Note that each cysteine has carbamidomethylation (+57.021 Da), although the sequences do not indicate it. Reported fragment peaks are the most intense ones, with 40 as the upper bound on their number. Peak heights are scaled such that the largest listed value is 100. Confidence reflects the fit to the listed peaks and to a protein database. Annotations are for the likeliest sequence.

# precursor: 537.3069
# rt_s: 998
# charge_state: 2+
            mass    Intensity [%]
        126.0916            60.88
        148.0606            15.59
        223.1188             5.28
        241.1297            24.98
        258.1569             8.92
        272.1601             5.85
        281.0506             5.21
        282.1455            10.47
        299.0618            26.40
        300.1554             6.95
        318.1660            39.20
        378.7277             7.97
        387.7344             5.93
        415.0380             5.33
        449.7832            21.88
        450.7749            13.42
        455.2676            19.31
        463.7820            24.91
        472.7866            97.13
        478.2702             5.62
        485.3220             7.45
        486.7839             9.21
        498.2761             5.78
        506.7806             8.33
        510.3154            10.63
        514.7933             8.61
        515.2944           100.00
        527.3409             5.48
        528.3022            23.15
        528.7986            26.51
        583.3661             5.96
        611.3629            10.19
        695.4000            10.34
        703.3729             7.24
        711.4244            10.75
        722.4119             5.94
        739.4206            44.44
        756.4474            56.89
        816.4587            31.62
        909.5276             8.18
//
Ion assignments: 241.1297: b_2-NH3, 258.1569: b_2, 455.2676: y_4-NH3, 498.2761: b_4-NH3, 515.2944: b_4, 528.3022: precursor-H2O²⁺, 528.7986: precursor-NH3²⁺, 816.4587: y_7
Likeliest peptide: RTEKSPSLR (leaning)
Neutral mass: 1072.599 Da

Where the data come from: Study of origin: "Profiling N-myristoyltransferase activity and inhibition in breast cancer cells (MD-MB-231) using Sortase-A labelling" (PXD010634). organism=Homo sapiens. Sample conditions: strain: MDA-MB-231; material: cell lysate; treatment: IMP-1088 (NMT inhibitor); dose: 100 nM; time: 24 h; medium: low-glucose DMEM with 10% FBS; extract: no SrtA control, biotin peptide enrichment. The enzyme used for digestion was trypsin. Recorded with HCD fragmentation (instrument: Q Exactive).